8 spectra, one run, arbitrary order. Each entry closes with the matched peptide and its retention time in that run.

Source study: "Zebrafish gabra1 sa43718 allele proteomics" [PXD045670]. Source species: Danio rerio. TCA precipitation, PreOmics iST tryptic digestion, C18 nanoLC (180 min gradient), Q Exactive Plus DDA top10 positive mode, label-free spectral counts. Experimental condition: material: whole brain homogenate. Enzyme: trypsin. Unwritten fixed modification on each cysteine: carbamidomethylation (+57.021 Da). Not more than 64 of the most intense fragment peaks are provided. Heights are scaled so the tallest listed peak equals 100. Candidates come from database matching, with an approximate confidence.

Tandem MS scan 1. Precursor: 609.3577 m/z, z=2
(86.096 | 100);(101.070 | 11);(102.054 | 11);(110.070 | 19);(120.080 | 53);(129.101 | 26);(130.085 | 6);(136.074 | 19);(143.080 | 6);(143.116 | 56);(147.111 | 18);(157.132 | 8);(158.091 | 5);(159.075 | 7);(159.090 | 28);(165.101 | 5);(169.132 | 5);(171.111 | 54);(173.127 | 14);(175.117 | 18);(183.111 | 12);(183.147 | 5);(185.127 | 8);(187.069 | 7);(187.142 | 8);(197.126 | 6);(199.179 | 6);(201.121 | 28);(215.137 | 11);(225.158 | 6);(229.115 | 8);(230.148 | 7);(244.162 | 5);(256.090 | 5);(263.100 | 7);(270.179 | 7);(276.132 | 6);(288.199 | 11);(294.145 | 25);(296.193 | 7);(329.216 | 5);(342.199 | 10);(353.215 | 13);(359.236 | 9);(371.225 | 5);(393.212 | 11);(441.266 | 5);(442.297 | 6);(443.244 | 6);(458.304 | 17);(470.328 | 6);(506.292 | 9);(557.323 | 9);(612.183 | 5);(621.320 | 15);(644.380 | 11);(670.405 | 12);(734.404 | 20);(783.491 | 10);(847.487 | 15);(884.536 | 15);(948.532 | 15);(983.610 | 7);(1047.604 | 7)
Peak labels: 147.111 [y_1 +K] | 294.145 [y_2 +M(ox)] | 393.212 [y_3 +V] | 506.292 [y_4 +L] | 621.320 [y_5 +D] | 734.404 [y_6 +L] | 847.487 [y_7 +L] | 948.532 [y_8 +T] | 1047.604 [y_9 +V] | 171.111 [b_2 +AV] | 270.179 [b_3 +V] | 371.225 [b_4 +T] | 129.101 [y_1-H2O] | 130.085 [y_1-NH3] | 230.148 [y_2-CH4SO] | 276.132 [y_2-H2O] | 329.216 [y_3-CH4SO] | 442.297 [y_4-CH4SO] | 557.323 [y_5-CH4SO] | 670.405 [y_6-CH4SO] | 783.491 [y_7-CH4SO] | 884.536 [y_8-CH4SO] | 353.215 [b_4-H2O] | 143.116 [a_2] | 173.127 [int VT-CO] | 183.111 [int VT-H2O] | 187.142 [int TL-CO] | 197.126 [int TL-H2O] | 201.121 [int VT] | 215.137 [int TL] | 229.115 [int LD] | 342.199 [int LLD] | 441.266 [int LDLV] | 443.244 [int TLLD] | 86.096 [imm L/I]
Candidates, best first:
  AVVTLLDLVM(ox)K [90%]
Eluted at 172.1 min

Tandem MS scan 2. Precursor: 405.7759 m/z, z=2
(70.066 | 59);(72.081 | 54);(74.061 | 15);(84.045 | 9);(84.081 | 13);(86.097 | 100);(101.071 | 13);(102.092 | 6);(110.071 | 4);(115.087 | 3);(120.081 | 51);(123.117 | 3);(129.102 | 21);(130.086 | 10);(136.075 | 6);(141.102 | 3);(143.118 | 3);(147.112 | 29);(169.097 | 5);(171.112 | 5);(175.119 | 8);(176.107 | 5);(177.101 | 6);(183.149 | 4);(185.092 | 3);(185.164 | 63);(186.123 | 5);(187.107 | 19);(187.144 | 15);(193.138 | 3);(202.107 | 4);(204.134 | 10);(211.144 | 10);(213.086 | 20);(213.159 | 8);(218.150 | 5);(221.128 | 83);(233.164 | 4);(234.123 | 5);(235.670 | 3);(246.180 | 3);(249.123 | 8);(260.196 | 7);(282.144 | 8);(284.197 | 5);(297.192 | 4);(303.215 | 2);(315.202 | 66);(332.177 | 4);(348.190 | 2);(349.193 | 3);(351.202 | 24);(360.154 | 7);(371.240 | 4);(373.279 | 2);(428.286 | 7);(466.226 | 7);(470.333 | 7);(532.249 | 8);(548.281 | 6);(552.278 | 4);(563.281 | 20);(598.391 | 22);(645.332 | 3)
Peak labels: 147.112 [y_1 +K] | 218.150 [y_2 +A] | 315.202 [y_3 +P] | 428.286 [y_4 +L] | 598.391 [y_6 +GL] | 213.159 [b_2 +VI] | 129.102 [y_1-H2O] | 130.086 [y_1-NH3] | 297.192 [y_3-H2O] | 185.164 [a_2] | 141.102 [int PA-CO] | 143.118 [int IG-CO] | 169.097 [int PA] | 171.112 [int IG] | 183.149 [int LP-CO] | 211.144 [int LP] | 284.197 [int IGL] | 70.066 [imm P] | 72.081 [imm V] | 84.081 [imm K-NH3] | 86.097 [imm L/I]
Candidates, best first:
  VIGLLPAK [99%]
Eluted at 133.9 min

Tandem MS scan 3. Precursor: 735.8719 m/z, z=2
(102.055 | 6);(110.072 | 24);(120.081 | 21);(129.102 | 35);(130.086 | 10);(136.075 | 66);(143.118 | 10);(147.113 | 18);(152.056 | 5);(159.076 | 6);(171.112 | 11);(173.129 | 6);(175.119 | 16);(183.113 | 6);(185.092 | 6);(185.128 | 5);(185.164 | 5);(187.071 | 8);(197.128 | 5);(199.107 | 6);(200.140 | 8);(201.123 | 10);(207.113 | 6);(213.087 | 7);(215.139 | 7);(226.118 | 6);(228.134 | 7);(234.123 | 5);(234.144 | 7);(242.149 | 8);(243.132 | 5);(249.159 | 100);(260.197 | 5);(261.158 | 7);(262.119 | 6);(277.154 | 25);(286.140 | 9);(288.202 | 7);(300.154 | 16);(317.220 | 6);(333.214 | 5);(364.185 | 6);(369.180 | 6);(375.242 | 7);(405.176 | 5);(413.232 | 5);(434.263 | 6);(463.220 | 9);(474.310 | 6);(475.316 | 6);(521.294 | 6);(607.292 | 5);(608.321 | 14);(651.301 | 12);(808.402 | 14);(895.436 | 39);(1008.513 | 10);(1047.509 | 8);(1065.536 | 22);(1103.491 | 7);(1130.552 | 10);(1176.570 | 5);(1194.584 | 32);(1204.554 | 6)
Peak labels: 147.113 [y_1 +K] | 234.144 [y_2 +S] | 333.214 [y_3 +V] | 434.263 [y_4 +T] | 521.294 [y_5 +S] | 608.321 [y_6 +S] | 808.402 [y_8 +AE] | 895.436 [y_9 +S] | 1008.513 [y_10 +L] | 1065.536 [y_11 +G] | 1194.584 [y_12 +E] | 277.154 [b_2 +YI] | 463.220 [b_4 +EG] | 129.102 [y_1-H2O] | 130.086 [y_1-NH3] | 1176.570 [y_12-H2O] | 249.159 [a_2] | 143.118 [int GL-CO] | 159.076 [int SA] | 171.112 [int GL] | 173.129 [int LS-CO] | 183.113 [int LS-H2O] | 187.071 [int EG] | 201.123 [int LS] | 215.139 [int IE-CO] | 243.132 [int IE] | 300.154 [int IEG] | 102.055 [imm E] | 136.075 [imm Y]
Candidates, best first:
  YIEGLSAESSTVSK [99%]
Eluted at 125.7 min

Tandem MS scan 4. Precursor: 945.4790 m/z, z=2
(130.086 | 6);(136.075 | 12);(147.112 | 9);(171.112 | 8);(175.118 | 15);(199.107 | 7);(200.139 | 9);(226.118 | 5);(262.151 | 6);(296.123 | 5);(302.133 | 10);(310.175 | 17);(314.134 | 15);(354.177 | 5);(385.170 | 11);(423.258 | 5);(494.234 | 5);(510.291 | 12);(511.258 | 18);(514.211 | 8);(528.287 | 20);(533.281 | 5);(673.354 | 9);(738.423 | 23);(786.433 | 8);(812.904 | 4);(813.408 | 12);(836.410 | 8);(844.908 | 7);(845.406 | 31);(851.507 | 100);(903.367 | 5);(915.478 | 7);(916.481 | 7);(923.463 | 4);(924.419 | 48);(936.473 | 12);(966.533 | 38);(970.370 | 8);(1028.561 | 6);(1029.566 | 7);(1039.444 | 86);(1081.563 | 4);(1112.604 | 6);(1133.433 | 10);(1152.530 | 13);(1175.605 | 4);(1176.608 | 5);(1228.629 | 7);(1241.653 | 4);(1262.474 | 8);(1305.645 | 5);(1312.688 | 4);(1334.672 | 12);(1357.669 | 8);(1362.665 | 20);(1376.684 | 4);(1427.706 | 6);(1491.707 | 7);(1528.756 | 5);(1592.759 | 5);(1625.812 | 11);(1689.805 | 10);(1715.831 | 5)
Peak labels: 175.118 [y_1 +R] | 528.287 [y_4 +PQQ] | 738.423 [y_6 +PL] | 851.507 [y_7 +L] | 966.533 [y_8 +D] | 1081.563 [y_9 +D] | 1228.629 [y_10 +F] | 1357.669 [y_11 +E] | 533.281 [b_5] | 924.419 [b_8 +EFD] | 1039.444 [b_9 +D] | 1152.530 [b_10 +L] | 1362.665 [b_12 +PL] | 1715.831 [b_15 +PQQ] | 511.258 [y_4-NH3] | 1334.672 [a_12] | 936.473 [prec-H2O^2+] | 226.118 [int PQ] | 354.177 [int PQQ]
Candidates, best first:
  AFTGREFDDLPLPQQR [99%]
Probably mixed in: AKPTDAEM(ox)LEIYSLYK, charge 2, m/z 944.48; its peaks: 147.112 [y_1] | 200.139 [b_2] | 310.175 [y_2] | 423.258 [y_3] | 510.291 [y_4] | 673.354 [y_5] | 786.433 [y_6] | 915.478 [y_7] | 1028.561 [y_8] | 1175.605 [y_9]
Eluted at 154.5 min

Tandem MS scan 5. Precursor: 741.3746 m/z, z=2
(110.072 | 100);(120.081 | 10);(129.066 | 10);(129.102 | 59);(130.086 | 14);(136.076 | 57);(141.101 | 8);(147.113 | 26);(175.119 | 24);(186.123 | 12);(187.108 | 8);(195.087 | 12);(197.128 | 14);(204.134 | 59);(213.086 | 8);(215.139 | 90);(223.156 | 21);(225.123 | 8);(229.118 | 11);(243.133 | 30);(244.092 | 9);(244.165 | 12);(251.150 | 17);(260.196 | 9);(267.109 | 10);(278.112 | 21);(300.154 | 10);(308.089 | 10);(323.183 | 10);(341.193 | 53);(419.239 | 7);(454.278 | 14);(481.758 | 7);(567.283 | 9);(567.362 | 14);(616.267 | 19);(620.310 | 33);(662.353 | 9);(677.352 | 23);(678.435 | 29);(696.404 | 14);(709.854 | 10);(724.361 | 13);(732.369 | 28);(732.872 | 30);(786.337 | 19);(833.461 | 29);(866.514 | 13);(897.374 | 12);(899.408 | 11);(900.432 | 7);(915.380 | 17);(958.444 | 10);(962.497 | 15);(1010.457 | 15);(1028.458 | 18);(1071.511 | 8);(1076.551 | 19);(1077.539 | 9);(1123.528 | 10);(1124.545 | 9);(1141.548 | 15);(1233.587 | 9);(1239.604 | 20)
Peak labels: 147.113 [y_1 +K] | 204.134 [y_2 +G] | 341.193 [y_3 +H] | 454.278 [y_4 +L] | 567.362 [y_5 +L] | 696.404 [y_6 +E] | 833.461 [y_7 +H] | 962.497 [y_8 +E] | 481.758 [y_8^2+] | 1076.551 [y_9 +N] | 1239.604 [y_10 +Y] | 620.310 [y_10^2+] | 243.133 [b_2 +EI] | 786.337 [b_6] | 915.380 [b_7 +E] | 1028.458 [b_8 +L] | 1141.548 [b_9 +L] | 129.102 [y_1-H2O] | 130.086 [y_1-NH3] | 186.123 [y_2-H2O] | 187.108 [y_2-NH3] | 323.183 [y_3-H2O] | 225.123 [b_2-H2O] | 897.374 [b_7-H2O] | 1010.457 [b_8-H2O] | 1123.528 [b_9-H2O] | 215.139 [a_2] | 732.369 [prec-H2O^2+] | 732.872 [prec-NH3^2+] | 195.087 [int HG] | 223.156 [int LH-CO] | 244.092 [int NE] | 251.150 [int LH] | 267.109 [int EH] | 278.112 [int YN] | 110.072 [imm H] | 136.076 [imm Y]
Candidates, best first:
  EIYNEHELLHGK [99%]
Eluted at 111.8 min

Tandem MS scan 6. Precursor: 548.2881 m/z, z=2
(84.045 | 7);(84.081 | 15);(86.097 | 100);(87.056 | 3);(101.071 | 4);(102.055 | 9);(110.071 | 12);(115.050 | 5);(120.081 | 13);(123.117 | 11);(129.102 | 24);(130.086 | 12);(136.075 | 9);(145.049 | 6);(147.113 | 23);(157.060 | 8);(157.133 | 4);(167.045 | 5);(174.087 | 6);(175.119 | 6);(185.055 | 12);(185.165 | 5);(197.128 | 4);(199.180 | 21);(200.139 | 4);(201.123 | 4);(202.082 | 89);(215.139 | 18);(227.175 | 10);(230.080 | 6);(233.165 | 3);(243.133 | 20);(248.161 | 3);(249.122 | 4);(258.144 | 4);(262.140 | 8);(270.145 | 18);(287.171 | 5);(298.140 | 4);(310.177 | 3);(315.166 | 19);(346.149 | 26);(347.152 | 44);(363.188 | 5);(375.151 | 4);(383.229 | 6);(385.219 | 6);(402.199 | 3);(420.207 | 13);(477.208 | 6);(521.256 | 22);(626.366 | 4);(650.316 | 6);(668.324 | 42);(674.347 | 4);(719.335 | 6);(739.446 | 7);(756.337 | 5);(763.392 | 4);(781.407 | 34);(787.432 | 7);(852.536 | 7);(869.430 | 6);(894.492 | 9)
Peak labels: 147.113 [y_1 +K] | 262.140 [y_2 +D] | 363.188 [y_3 +T] | 420.207 [y_4 +G] | 521.256 [y_5 +T] | 668.324 [y_6 +F] | 781.407 [y_7 +L] | 894.492 [y_8 +I] | 202.082 [b_2 +SN] | 315.166 [b_3 +I] | 129.102 [y_1-H2O] | 130.086 [y_1-NH3] | 402.199 [y_4-H2O] | 650.316 [y_6-H2O] | 763.392 [y_7-H2O] | 185.055 [b_2-NH3] | 298.140 [b_3-NH3] | 174.087 [a_2] | 287.171 [a_3] | 199.180 [int IL-CO] | 227.175 [int IL] | 249.122 [int FT] | 375.151 [int TGTD] | 84.081 [imm K-NH3] | 86.097 [imm L/I] | 87.056 [imm N] | 120.081 [imm F]
Candidates, best first:
  SNILFTGTDK [99%]
Eluted at 130.9 min

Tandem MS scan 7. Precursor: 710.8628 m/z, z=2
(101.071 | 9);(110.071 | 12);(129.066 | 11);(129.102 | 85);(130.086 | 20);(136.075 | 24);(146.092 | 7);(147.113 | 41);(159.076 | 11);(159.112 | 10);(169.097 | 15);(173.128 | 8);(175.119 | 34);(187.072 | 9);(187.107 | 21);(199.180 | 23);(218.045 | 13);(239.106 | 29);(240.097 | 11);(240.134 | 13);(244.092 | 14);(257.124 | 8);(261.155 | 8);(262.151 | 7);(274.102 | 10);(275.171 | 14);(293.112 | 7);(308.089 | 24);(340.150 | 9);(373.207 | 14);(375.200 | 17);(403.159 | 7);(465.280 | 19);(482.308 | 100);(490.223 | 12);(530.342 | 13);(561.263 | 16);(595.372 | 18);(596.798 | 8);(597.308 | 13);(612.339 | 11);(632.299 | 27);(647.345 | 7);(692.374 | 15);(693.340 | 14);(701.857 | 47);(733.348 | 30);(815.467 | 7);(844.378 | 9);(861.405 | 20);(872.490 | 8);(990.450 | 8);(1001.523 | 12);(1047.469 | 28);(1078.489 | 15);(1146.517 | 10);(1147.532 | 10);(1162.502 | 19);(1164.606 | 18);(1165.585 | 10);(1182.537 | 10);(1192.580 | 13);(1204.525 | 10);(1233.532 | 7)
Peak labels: 147.113 [y_1 +K] | 530.342 [y_4 +RNI] | 872.490 [y_7 +QVD] | 1001.523 [y_8 +E] | 1164.606 [y_9 +Y] | 257.124 [b_2 +QQ] | 1047.469 [b_8] | 129.102 [y_1-H2O] | 130.086 [y_1-NH3] | 240.097 [b_2-NH3] | 403.159 [b_3-NH3] | 101.071 [a_1] | 701.857 [prec-H2O^2+] | 136.075 [imm Y]
Candidates, best first:
  QQYEQVDRNIK [99%]
Probably mixed in: VSADGEQTAADAER, charge 2, m/z 710.32; its peaks: 175.119 [y_1] | 187.107 [b_2] | 375.200 [y_3] | 490.223 [y_4] | 561.263 [y_5] | 632.299 [y_6] | 733.348 [y_7] | 861.405 [y_8] | 990.450 [y_9] | 1233.532 [y_12]
Eluted at 91.2 min

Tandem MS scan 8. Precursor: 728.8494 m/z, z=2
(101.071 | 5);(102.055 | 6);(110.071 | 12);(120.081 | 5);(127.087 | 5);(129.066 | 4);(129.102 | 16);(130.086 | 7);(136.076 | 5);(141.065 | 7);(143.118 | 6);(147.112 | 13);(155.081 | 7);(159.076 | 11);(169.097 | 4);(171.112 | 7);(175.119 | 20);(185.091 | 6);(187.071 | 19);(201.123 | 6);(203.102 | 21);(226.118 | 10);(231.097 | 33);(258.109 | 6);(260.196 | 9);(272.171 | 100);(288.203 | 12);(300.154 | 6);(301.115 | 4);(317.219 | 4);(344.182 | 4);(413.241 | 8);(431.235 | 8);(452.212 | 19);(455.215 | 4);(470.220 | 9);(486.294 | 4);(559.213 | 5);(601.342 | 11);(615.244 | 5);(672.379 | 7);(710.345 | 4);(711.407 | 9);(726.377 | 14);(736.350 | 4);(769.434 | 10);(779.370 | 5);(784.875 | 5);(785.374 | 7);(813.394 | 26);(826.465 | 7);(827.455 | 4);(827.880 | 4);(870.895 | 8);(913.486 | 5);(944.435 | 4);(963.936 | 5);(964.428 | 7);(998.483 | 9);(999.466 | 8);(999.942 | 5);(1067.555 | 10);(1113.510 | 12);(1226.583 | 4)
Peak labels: 175.119 [y_1 +R] | 272.171 [y_2 +P] | 726.377 [y_6] | 998.483 [y_9 +GQS] | 1113.510 [y_10 +D] | 1226.583 [y_11 +I] | 231.097 [b_2 +TE] | 344.182 [b_3 +I] | 203.102 [a_2] | 301.115 [int DGQ] | 455.215 [int PELD] | 101.071 [imm Q] | 102.055 [imm E]
Candidates, best first:
  TEIDGQSPELDPR [99%]
Eluted at 125.2 min